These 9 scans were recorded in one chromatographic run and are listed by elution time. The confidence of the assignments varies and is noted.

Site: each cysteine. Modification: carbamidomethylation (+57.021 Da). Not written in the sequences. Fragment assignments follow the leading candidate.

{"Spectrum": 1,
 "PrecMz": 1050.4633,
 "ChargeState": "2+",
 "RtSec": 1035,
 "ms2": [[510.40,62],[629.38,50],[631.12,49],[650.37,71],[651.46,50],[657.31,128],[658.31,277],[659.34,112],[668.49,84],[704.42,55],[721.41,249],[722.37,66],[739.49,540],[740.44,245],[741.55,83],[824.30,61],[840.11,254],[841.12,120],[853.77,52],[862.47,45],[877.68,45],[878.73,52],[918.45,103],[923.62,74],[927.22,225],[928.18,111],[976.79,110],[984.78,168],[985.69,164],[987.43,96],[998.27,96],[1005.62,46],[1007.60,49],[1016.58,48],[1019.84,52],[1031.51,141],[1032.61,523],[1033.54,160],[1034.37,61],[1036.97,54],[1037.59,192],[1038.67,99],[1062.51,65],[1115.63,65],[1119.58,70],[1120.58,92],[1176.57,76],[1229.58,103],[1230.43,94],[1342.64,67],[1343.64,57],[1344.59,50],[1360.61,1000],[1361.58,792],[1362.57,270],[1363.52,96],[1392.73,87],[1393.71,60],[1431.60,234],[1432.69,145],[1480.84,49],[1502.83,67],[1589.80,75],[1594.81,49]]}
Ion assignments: [(1360.61, "y14"), (1361.58, "y14+i"), (739.49, "b8"), (721.41, "b8-H2O"), (740.44, "b8+i"), (1431.60, "y15"), (927.22, "b20^2"), (1037.59, "b12"), (1432.69, "y15+i"), (1038.67, "b12+i"), (1392.73, "b16"), (668.49, "b7"), (1176.57, "y12"), (1589.80, "y17"), (923.62, "b10"), (650.37, "b7-H2O"), (1119.58, "y11"), (1502.83, "y16"), (1342.64, "y14-H2O"), (722.37, "b8-H2O+i"), (1062.51, "y10"), (510.40, "b5"), (1393.71, "b16+i"), (1594.81, "b18")]
Peptide: SHLTASAAPSGGPSGNSDEEDL with an M+1 precursor, probability 99%
Cleavages seen: 10 of 21
Residues whose order the peaks leave open: S1-A5, P9-S10, P13-N16, S17-D18, D21-L22

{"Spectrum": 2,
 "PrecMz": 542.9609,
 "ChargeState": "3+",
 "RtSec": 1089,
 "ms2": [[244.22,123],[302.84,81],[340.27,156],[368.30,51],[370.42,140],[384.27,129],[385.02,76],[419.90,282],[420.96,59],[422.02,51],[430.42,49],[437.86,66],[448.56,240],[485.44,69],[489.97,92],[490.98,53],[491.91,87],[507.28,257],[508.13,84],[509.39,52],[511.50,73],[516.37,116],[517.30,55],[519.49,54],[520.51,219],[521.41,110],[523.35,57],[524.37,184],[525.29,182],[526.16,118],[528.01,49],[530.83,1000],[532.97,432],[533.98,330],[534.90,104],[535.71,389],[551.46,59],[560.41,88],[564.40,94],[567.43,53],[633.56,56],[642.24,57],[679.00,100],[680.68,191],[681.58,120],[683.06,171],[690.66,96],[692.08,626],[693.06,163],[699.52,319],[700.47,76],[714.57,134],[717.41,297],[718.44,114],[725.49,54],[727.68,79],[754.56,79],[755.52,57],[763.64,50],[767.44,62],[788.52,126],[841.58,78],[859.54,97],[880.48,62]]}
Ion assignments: [(692.08, "b13^2"), (419.90, "b7^2"), (507.28, "b4"), (448.56, "b8^2"), (683.06, "b13-H2O^2"), (384.27, "b6^2"), (788.52, "y8"), (244.22, "y2"), (859.54, "y9"), (560.41, "y11^2"), (491.91, "b9^2"), (508.13, "b4+i"), (302.84, "b5^2"), (767.44, "b6"), (430.42, "y9^2")]
Peptide: HQLQPYAGSTSIVPK with an M+1 precursor, probability 99%
Cleavages seen: 7 of 14
Residues whose order the peaks leave open: H1-Q4, T10-V13, P14-K15

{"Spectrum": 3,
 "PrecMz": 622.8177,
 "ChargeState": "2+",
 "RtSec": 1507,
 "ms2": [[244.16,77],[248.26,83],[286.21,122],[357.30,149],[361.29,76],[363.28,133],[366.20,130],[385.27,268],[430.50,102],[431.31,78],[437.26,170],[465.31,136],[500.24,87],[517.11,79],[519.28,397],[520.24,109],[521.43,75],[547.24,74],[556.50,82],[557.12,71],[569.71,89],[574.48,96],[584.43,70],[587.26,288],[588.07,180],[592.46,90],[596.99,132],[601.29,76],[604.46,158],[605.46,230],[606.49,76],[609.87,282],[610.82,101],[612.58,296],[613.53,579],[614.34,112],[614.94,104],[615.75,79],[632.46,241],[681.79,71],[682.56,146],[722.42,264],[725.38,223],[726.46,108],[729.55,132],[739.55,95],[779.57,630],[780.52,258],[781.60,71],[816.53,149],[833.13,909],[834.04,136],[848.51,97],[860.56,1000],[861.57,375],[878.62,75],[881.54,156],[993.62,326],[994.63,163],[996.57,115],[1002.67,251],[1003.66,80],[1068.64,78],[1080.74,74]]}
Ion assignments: [(779.57, "y7"), (613.53, "precursor-H2O^2"), (519.28, "y5"), (993.62, "y9"), (780.52, "y7+i"), (632.46, "y6"), (725.38, "b6"), (437.26, "a4"), (994.63, "y9+i"), (881.54, "b8"), (465.31, "b4"), (363.28, "y3"), (366.20, "b3"), (996.57, "b9"), (520.24, "y5+i"), (726.46, "b6+i"), (248.26, "y2"), (878.62, "y8"), (1080.74, "y10"), (584.43, "a5")]
Peptide: YSDVFLGVDTK with an M+1 precursor, probability 99%
Cleavages seen: 8 of 10
Residues whose order the peaks leave open: G7-V8, T10-K11

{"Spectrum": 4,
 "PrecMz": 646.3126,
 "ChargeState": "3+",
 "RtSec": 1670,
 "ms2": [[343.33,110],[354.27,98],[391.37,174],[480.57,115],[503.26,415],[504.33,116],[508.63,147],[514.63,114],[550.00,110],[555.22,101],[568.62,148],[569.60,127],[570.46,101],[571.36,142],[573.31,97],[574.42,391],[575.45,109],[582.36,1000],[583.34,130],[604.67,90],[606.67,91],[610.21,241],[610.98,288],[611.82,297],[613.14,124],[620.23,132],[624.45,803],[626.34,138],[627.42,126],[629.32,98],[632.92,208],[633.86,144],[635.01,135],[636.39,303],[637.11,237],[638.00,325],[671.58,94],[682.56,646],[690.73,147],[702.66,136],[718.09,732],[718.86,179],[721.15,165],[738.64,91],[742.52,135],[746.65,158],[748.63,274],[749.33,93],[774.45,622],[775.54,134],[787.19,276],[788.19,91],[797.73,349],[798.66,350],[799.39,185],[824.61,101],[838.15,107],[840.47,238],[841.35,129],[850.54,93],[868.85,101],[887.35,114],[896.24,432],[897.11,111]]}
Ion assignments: [(582.36, "b10^2"), (718.09, "b13^2"), (682.56, "b12^2"), (774.45, "y8"), (896.24, "b17^2"), (503.26, "y5"), (574.42, "y6"), (797.73, "y15^2"), (638.00, "b11-H2O^2"), (799.39, "b7"), (746.65, "b14^2"), (508.63, "b9^2"), (775.54, "y8+i"), (504.33, "y5+i"), (575.45, "y6+i"), (749.33, "y14^2")]
Peptide: N(+0.98)ARPPFDCGFEAAGTVVK, probability 90%; else NAR(+0.98)PPFDCGFEAAGTVVK, probability 5%
Cleavages seen: 9 of 17
Residues whose order the peaks leave open: N1-R3, P5-D7, C8-G9, E11-A12, T15-V17

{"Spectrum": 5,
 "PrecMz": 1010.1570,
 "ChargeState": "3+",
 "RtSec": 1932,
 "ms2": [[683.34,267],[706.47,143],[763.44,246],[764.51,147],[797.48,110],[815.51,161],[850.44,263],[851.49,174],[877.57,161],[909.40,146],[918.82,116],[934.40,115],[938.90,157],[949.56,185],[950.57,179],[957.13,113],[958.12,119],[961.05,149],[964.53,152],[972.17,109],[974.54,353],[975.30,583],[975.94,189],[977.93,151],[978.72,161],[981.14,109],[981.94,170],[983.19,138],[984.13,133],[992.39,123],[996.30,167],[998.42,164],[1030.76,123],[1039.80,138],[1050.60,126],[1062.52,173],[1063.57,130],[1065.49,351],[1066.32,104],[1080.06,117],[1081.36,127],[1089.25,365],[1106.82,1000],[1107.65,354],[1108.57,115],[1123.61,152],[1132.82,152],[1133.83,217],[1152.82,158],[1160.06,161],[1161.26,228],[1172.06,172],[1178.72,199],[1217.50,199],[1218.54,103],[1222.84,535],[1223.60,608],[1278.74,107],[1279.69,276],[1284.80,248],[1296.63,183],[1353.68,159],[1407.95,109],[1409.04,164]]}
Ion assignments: [(1106.82, "y21^2"), (1222.84, "y23^2"), (1089.25, "b20^2"), (850.44, "y8"), (763.44, "y7"), (1161.26, "b22^2"), (949.56, "y9"), (851.49, "y8+i"), (1062.52, "y10"), (1172.06, "y22^2"), (815.51, "b7"), (1132.82, "b21^2"), (764.51, "y7+i"), (706.47, "y6"), (1039.80, "b19^2"), (1063.57, "y10+i"), (797.48, "b7-H2O"), (981.14, "y18^2"), (1407.95, "y26^2")]
Peptide: VIIQETMPGPDHQGDSCVLVSGPPSFMK with an M+2 precursor, probability 90%
Cleavages seen: 10 of 27
Residues whose order the peaks leave open: V1-I2, I3-E5, P8-P10, D11-V18, P23-K28

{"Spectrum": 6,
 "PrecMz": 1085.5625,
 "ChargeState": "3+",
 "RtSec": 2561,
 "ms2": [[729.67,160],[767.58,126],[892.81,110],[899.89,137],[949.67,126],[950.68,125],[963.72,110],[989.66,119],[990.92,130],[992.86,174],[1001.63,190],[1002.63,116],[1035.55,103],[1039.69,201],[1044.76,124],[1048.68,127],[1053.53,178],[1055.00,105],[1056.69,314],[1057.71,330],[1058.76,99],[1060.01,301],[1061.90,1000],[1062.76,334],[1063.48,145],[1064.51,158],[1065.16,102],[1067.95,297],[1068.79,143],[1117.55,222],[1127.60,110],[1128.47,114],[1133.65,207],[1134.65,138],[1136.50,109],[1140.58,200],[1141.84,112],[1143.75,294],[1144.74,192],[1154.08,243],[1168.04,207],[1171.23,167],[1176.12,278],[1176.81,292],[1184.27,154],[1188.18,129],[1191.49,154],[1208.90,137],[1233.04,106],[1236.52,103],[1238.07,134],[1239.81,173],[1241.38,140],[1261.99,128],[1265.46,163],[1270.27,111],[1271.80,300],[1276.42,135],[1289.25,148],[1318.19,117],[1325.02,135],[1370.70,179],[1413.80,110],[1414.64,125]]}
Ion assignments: [(1061.90, "y21^2"), (1056.69, "y11"), (1271.80, "y13"), (1143.75, "y12"), (1133.65, "b11"), (1144.74, "y12+i"), (992.86, "b19^2"), (1191.49, "y23^2"), (1184.27, "b23^2"), (1134.65, "b11+i"), (899.89, "b18^2"), (892.81, "y18^2")]
Peptide: AMVTLSN(+0.98)GVQMPQLGLGVWQSPAGEVTANAVK, probability 20%; else AMVTLSNGVQMPQ(+0.98)LGLGVWQSPAGEVTANAVK, probability 5%; else AMVTLSNGVQ(+0.98)MPQLGLGVWQSPAGEVTANAVK, probability 5%

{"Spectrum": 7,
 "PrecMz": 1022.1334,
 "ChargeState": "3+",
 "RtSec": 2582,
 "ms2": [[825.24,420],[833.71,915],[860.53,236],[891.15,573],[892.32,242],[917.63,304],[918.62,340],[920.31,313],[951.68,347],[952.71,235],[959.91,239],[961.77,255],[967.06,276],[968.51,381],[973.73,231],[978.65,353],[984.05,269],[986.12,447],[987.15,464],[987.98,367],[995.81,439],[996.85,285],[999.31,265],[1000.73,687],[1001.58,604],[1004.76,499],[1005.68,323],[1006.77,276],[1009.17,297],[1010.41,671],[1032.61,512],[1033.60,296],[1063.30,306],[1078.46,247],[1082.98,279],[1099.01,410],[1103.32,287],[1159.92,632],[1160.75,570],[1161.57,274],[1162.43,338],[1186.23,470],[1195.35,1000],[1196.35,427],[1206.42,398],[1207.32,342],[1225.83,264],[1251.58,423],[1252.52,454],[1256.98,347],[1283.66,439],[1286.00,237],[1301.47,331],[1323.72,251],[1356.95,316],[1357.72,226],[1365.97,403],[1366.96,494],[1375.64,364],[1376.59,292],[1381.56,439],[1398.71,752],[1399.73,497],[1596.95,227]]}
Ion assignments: [(1398.71, "b12"), (1159.92, "y21^2"), (1032.61, "y9"), (1399.73, "b12+i"), (1252.52, "y23^2"), (1283.66, "b11"), (1381.56, "b25^2"), (1033.60, "y9+i"), (1103.32, "b20^2"), (860.53, "y7"), (1596.95, "b14")]
Peptide: FWEVIADEHGVDPTGSYQ(+0.98)GDSDLQLER, probability 50%; else FWEVIADEHGVDPTGSYQGDSDLQLER with an M+1 precursor, probability 10%

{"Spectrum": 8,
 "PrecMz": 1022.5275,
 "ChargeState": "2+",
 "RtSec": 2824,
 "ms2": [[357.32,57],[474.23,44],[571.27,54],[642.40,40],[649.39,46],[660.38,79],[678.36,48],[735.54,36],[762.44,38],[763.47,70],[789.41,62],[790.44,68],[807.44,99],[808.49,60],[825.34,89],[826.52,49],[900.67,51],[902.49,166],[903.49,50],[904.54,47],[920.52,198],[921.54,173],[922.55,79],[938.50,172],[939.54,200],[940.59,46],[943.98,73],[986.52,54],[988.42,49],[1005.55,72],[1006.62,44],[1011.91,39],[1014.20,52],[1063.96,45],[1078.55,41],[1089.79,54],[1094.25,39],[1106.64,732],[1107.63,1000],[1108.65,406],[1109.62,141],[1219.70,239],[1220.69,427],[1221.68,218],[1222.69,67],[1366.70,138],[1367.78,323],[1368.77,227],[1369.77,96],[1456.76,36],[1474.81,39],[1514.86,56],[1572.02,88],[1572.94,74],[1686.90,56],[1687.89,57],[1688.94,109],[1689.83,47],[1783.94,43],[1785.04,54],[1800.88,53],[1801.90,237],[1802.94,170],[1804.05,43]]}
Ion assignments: [(1106.64, "y9"), (1219.70, "y10"), (920.52, "b9-H2O"), (938.50, "b9"), (1366.70, "y11"), (807.44, "b8-H2O"), (825.34, "b8"), (660.38, "b7-H2O"), (357.32, "y3"), (571.27, "y5"), (1785.04, "b16-NH3+i"), (1800.88, "b16"), (826.52, "b8+i"), (678.36, "b7"), (474.23, "b5"), (1783.94, "b16-NH3"), (1456.76, "b13-NH3")]
Peptide: SASLN(+0.98)GFFLPQFYDVIPK, probability 85%
Cleavages seen: 7 of 17
Residues whose order the peaks leave open: S1-N5, G6-F7, P10-Y13, D14-V15, P17-K18

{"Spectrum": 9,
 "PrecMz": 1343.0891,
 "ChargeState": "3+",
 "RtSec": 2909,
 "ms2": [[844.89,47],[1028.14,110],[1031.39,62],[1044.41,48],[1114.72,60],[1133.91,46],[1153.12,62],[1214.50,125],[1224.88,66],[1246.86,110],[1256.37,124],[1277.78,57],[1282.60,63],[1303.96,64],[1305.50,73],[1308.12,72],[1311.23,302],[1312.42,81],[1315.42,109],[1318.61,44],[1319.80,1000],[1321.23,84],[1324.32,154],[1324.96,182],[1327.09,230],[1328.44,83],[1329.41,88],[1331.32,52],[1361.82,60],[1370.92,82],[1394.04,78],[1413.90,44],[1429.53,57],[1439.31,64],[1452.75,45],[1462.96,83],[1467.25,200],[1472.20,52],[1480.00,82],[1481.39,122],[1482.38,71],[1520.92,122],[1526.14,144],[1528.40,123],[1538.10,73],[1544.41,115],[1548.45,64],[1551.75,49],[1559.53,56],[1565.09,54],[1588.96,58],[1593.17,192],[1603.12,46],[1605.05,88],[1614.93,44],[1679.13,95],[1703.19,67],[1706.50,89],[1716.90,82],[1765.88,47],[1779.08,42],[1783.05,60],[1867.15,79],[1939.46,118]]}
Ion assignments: [(1256.37, "y22^2"), (1706.50, "y31-H2O^2"), (1329.41, "b25^2")]
Peptide: AILLSVAGNDGFEDIALHLLNFVHPNIVELLAKNEVK with an M+1 precursor, probability 15%; else PRYAAFAVAAHAPVLGLILLGSIVAYVGTM(+15.99)RYIPNVAR, probability 15%; else YMYIPM(+15.99)GGRSRVALSVLPIFLFIAVWHDPALHLVK with an M+1 precursor, probability 10%; else YM(+15.99)YIPMGGRSRVALSVLPIFLFIAVWHDPALHLVK with an M+1 precursor, probability 10%

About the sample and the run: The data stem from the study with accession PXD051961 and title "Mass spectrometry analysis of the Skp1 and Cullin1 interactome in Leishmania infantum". Sample organism: Leishmania infantum. Recorded for this sample: material: promastigote cells; genotype: parental Cas9 T7 (untagged control); treatment: anti-myc pull-down, no bait (control); extract: anti-myc immunoprecipitate, on-bead tryptic digest. Protein digestion was performed with trypsin. The fragmentation method was CID, and the measurements were made on LTQ Orbitrap Velos. Fragment m/z values are accurate only to about 0.5.